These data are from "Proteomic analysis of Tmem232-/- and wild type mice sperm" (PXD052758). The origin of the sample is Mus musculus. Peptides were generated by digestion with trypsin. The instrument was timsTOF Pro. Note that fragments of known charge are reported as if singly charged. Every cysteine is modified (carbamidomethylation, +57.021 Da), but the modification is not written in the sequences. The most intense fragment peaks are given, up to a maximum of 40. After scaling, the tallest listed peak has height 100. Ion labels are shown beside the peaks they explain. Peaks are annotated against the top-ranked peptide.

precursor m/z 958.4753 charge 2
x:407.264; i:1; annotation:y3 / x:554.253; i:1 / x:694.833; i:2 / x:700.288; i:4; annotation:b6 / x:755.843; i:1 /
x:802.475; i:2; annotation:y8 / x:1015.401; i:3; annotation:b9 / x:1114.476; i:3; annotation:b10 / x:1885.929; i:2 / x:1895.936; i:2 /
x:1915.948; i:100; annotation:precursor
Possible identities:
1. SPDREDGEEVPAGGILFK [0.60]
2. something else [0.40]
Neutral mass: 1914.936 Da